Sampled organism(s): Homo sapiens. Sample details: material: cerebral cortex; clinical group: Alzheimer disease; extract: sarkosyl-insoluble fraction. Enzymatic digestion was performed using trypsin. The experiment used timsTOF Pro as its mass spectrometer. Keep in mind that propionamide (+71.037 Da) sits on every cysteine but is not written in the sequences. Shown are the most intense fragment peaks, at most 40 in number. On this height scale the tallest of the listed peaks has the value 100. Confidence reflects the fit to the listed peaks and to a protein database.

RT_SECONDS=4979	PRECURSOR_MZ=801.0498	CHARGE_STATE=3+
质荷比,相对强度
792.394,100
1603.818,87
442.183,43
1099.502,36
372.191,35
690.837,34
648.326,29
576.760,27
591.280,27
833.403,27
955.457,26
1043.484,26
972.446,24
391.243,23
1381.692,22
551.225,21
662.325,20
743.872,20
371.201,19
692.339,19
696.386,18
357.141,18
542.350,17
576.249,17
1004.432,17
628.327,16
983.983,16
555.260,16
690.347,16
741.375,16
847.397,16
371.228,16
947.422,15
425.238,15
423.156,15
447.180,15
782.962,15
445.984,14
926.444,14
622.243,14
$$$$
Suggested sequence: (+42.01)-SLQYGAEETPLAGSYGAADSFPK
Match probability: 0.90
Elemental formula: C107H157N25O38
Calculated monoisotopic mass: 2400.1121 Da
Error: +6.4 ppm
Intensity explained: 35%
Bond coverage: 9 of 22
Source protein: Ras-related GTP-binding protein C (RRAGC, Q9HB90)
Location: 2-24
Neutral mass: 2400.128 Da
Stretches of unproven order: S1-Q3, Y4-G5, P10-A12, G13-S14, G16-S20, F21-K23
What each peak is: y(8) 792.39; y(11) 1099.50; y(14) 2+ 690.84; y(12)-H2O 2+ 576.76; b(5) 591.28; y(9) 955.46; y(3) 391.24; b(6) 662.33; b(3) 371.20; b(9)-NH3 1004.43; y(15) 2+ 741.38